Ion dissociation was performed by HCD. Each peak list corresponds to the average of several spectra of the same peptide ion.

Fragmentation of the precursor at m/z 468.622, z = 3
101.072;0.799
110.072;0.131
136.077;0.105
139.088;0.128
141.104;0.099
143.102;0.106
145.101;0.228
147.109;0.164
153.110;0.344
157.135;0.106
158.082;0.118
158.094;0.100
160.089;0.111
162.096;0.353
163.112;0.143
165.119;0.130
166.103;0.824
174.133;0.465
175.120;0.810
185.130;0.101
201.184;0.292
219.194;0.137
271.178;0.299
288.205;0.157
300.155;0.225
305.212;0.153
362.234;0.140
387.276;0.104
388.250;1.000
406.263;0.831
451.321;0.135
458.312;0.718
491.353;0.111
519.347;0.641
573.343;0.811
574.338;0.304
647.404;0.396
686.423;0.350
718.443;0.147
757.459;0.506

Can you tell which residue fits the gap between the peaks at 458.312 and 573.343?
Spacing 115.031 -> aspartate (D), residue mass 115.027.

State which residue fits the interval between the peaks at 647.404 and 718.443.
The residue mass of alanine (A) is 71.037, which matches the gap of 71.039.

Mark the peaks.
175.120 [y1+ +R] | 288.205 [y2+ +I] | 387.276 [y3+ +V] | 458.312 [y4+ +A] | 573.343 [y5+ +D] | 686.423 [y6+ +L] | 757.459 [y7+ +A] | 406.263 [b1+ +[iTRAQ8plex]-T] | 519.347 [b2+ +L] | 647.404 [b3+ +Q] | 718.443 [b4+ +A] | 158.094 [y1-NH3+] | 271.178 [y2-NH3+] | 491.353 [a2+] | 157.135 [AL-CO internal] | 185.130 [AL internal] | 300.155 [ALD internal] | 101.072 [imm(Q)] | 305.212 [intact tag] | 574.338 [y5+ isotope]

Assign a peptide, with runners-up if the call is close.
[iTRAQ8plex]-TLQALDAVIR
Confidence: 0.99
Also possible: none found